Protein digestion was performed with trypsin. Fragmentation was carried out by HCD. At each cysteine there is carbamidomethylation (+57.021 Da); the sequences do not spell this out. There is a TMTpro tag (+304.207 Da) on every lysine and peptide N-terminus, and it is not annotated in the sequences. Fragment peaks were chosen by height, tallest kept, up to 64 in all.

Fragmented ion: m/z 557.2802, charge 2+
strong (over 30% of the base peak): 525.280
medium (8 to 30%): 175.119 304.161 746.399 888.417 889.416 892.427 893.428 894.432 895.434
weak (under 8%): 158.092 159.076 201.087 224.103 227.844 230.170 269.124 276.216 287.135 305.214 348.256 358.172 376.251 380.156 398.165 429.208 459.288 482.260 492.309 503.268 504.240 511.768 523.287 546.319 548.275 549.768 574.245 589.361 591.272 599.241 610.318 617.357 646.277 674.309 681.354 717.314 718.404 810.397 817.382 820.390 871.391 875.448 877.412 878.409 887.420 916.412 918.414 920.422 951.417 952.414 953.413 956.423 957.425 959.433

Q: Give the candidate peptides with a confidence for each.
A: {"AM(ox)SAEER": 0.99}

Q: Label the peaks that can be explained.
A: y1 (175.119) | y2 (304.161) | y4 (504.240) | y5 (591.272) | b1 (376.251) | b2 (523.287) | b3 (610.318) | b4 (681.354) | b5 (810.397) | y1-NH3 (158.092) | y2-NH3 (287.135) | y5-NH3 (574.245) | y6-CH4SO (674.309) | b2-CH4SO (459.288) | b3-CH4SO (546.319) | b4-CH4SO (617.357) | b5-CH4SO (746.399) | a1 (348.256) | prec-CH4SO^2+ (525.280) | prec-H2O^2+ (548.275) | intact tag (305.214)

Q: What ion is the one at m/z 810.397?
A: The peak at m/z 810.397 is the ion b5, which here means the first 5 residues (AMSAE), charge 1+.

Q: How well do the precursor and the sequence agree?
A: By calculation the m/z is 557.2801, which means an error of +0.2 ppm.

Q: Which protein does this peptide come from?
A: 5-formyltetrahydrofolate cyclo-ligase (MTHFS, P49914), residues 23 to 29.

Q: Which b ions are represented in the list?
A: b1, b2, b3, b4 and b5.